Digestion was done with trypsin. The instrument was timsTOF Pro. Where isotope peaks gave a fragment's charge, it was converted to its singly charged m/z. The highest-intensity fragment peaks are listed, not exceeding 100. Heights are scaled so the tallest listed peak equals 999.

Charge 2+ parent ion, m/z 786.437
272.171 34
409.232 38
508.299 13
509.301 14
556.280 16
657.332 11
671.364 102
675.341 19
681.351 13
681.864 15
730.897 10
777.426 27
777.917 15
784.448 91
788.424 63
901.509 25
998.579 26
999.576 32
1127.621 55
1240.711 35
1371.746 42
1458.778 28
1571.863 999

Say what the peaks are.
y2 (272.171) | y3 (409.232) | y4 (508.299) | b5-H2O (556.280) | y5 (671.364) | p-H2O 2+ (777.426) | p-NH3 2+ (777.917) | y6 (784.448) | b6 (788.424) | b7 (901.509) | y7 (998.579) | y7 isotope (999.576) | y8 (1127.621) | y9 (1240.711) | y10 (1371.746) | y11 (1458.778) | p (1571.863)

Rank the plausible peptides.
ISMLEK[+86.0368]IYVHPR
Match confidence: good, 90%

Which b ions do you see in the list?
b6 and b7.

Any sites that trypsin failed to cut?
No missed sites.

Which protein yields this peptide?
Prothrombin (F2, P19221), residues 438 to 449.